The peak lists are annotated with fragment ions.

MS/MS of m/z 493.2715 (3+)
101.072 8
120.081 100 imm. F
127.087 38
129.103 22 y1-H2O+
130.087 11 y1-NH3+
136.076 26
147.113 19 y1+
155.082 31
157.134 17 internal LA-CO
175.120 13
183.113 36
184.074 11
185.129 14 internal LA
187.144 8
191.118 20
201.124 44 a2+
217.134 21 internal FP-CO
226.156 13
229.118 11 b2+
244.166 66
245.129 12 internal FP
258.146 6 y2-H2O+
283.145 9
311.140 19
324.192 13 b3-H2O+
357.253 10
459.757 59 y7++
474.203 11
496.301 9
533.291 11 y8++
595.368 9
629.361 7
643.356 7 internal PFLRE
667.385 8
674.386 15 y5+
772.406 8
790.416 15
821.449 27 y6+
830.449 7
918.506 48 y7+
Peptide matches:
1. EVLAFPFLREEK (confidence 99%)
PTMs: none
Calculated monoisotopic mass: 1476.7977 Da
Precursor error: -3.4 ppm
Share of listed intensity explained: 54%
Bond coverage: 6 of 11
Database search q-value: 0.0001
Protein match: lysine--tRNA ligase (NCU04020, Q1K609)
Organism: Neurospora crassa
Measured neutral mass: 1476.793 Da
Order not fixed by the main ion series: E1-V2, L3-A4, L8-E11

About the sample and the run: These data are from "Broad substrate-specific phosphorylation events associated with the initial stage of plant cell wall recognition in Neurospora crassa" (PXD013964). The sample material stems from Neurospora crassa. The study asks how Neurospora crassa changes protein phosphorylation in the first minutes after sensing plant cell wall-related sugars. Sucrose-grown wild-type mycelium was starved briefly, then shifted for 2 min to D-galacturonic acid plus L-rhamnose, D-glucose, D-xylose, cellobiose or glucomannodextrins, or kept for 1 h without carbon, with 4 biological replicates. Global proteome and IMAC-enriched phosphoproteome were measured label-free. The sample: strain: FGSC 2489; genotype: wild type; medium: Vogel's salts, pre-grown on 2% sucrose; treatment: D-xylose; dose: 2 mM; time: 2 minute. Protein cleavage by trypsin. Acquisition was done on Q Exactive.